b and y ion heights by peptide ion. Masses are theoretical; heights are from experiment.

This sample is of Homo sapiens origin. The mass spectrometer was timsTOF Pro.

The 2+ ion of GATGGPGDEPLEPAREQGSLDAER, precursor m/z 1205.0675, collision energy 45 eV
375.199|963 = y3; 613.258|874 = b8; 742.300|428 = b9; 747.363|999 = y7; 839.353|981 = b10; 1004.464|696 = y9

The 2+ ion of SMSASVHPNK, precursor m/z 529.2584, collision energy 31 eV
306.112|553 = b3; 358.208|561 = y3; 495.267|707 = y4; 594.336|108 = y5; 681.368|546 = y6; 700.308|238 = b7; 752.405|315 = y7; 839.437|999 = y8;
970.477|192 = y9

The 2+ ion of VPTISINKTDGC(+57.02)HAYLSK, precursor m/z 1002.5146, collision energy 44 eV
347.229|437 = y3; 411.260|892 = b4; 498.292|999 = b5; 510.292|213 = y4; 581.329|204 = y5; 611.376|281 = b6; 718.388|204 = y6; 725.419|262 = b7;
853.514|485 = b8; 935.440|456 = y8; 1126.610|320 = b11; 1151.515|213 = y10; 1286.641|281 = b12; 1393.653|359 = y12; 1593.769|213 = y14

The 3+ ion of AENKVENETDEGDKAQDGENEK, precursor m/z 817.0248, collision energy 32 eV
509.744|906 = y9++; 542.293|306 = b5; 576.262|306 = y5; 671.336|146 = b6; 780.345|320 = b14++; 819.348|773 = y7; 937.406|453 = b17++; 965.917|999 = b18++;
1124.994|426 = y20++

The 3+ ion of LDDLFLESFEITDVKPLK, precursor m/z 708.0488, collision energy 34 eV
229.118|143 = b2; 260.197|657 = y2; 344.145|999 = b3; 357.250|657 = y3; 457.229|414 = b4; 604.298|571 = b5; 699.440|542 = y6; 759.924|500 = y13++;
800.488|314 = y7; 833.459|342 = y14++; 890.001|571 = y15++; 913.572|314 = y8; 947.514|314 = y16++; 1042.614|671 = y9; 1405.757|628 = y12

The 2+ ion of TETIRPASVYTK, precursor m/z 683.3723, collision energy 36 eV
231.098|260 = b2; 248.160|828 = y2; 332.145|203 = b3; 411.224|999 = y3; 510.292|406 = y4; 597.324|179 = y5; 601.330|536 = b5; 698.383|81 = b6;
765.414|309 = y7; 769.420|422 = b7; 856.452|300 = b8; 921.515|812 = y8; 955.521|731 = b9; 1118.584|406 = b10; 1135.647|414 = y10; 1219.632|317 = b11

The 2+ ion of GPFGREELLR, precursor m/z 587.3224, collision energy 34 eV
288.203|622 = y2; 401.287|581 = y3; 515.273|265 = b5; 530.330|601 = y4; 644.315|438 = b6; 659.372|999 = y5; 773.358|754 = b7; 815.473|265 = y6;
872.495|387 = y7; 886.442|469 = b8; 999.526|255 = b9

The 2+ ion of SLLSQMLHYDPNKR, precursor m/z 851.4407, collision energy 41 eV
401.239|699 = b4; 514.310|999 = y4; 529.298|524 = b5; 629.337|312 = y5; 660.339|512 = b6; 773.423|137 = b7; 792.400|312 = y6; 910.482|899 = b8;
929.459|624 = y7; 1042.543|137 = y8; 1073.545|275 = b9

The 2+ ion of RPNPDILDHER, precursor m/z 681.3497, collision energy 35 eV
304.162|200 = y2; 441.220|591 = y3; 580.284|999 = b5; 669.331|339 = y5; 693.368|96 = b6; 782.416|400 = y6; 806.452|96 = b7; 921.479|747 = b8;
1187.580|87 = b10

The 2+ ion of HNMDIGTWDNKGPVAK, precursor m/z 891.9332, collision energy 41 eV
252.109|161 = b2; 498.177|242 = b4; 611.261|644 = b5; 713.430|435 = y7; 1014.537|999 = y9; 1172.606|500 = y11

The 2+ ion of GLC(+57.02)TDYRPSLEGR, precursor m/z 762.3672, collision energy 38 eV
232.140|743 = y2; 331.143|512 = b3; 432.191|524 = b4; 658.352|695 = y6; 710.281|292 = b6; 866.383|256 = b7; 977.516|280 = y8; 1050.467|999 = b9;
1292.594|560 = b11

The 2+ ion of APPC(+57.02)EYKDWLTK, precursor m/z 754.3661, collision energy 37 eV
248.160|999 = y2; 361.245|696 = y3; 426.181|557 = b4; 547.324|253 = y4; 555.223|126 = b5; 662.351|771 = y5; 718.286|986 = b6; 790.446|329 = y6;
846.381|316 = b7; 953.509|329 = y7; 961.408|303 = b8; 1082.552|152 = y8; 1242.582|278 = y9; 1260.572|480 = b10; 1339.635|354 = y10

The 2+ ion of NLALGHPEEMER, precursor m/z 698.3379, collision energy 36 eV
299.171|999 = b3; 435.202|494 = y3; 469.277|540 = b5; 564.245|564 = y4; 606.336|482 = b6; 693.287|259 = y5; 703.389|376 = b7; 790.340|482 = y6;
927.399|141 = y7; 984.420|552 = y8; 1097.504|623 = y9

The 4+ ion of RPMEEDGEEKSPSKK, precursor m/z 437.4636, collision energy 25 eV
254.161|999 = b2; 362.240|230 = y3; 385.202|557 = b3; 459.293|384 = y4; 466.756|519 = y8++; 495.267|874 = y9++; 514.244|519 = b4; 546.325|624 = y5;
552.780|739 = y10++; 617.302|413 = y11++; 643.287|720 = b5; 674.420|394 = y6; 681.823|365 = y12++; 747.343|230 = y13++; 803.462|461 = y7; 932.505|269 = y8;
989.526|432 = y9; 1104.553|317 = y10